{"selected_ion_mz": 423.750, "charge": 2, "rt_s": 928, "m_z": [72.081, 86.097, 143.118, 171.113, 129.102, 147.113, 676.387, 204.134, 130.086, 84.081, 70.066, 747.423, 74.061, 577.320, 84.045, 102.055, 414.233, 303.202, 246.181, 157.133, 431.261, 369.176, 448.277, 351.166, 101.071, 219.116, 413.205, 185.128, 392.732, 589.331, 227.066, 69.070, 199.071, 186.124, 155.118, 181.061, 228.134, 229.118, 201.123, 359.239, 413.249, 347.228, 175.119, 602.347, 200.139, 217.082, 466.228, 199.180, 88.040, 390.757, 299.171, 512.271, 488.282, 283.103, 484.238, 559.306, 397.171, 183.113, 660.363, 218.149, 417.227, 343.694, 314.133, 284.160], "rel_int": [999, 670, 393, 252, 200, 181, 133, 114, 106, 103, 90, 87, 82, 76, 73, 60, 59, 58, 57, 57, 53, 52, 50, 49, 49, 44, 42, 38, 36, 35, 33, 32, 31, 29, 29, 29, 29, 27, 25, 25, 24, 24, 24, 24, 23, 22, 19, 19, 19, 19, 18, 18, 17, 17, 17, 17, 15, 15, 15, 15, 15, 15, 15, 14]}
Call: VAVETTVK - firm
Mods: none
Chemical formula: C37H67N9O13
Cleavages seen: 7 of 7
From protein: S-adenosylmethionine synthase (metK, B5Y952)
Residues whose order the peaks leave open: none
Matched peaks:
- y1, 147.113
- y2, 246.181
- y3, 347.228
- y4, 448.277
- y5, 577.320
- y6, 676.387
- y7, 747.423
- b2, 171.113
- y1-H2O, 129.102
- y1-NH3, 130.086
- y5-H2O, 559.306
- a2, 143.118
- internal TV-H2O, 183.113
- internal TV, 201.123
- internal VE, 229.118
- imm V, 72.081
- imm T, 74.061
- imm E-H2O, 84.045
- imm K-NH3, 84.081
- imm E, 102.055

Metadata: The sample: organism: SEM1b microbial consortium (Ruminiclostridium thermocellum, Coprothermobacter proteolyticus, Methanothermobacter thermautotrophicus and others); material: cells from culture; medium: spruce cellulose medium; time: 23 h. Digestion was done with trypsin. Mass spectrometer: Q Exactive. Fragmentation method: HCD.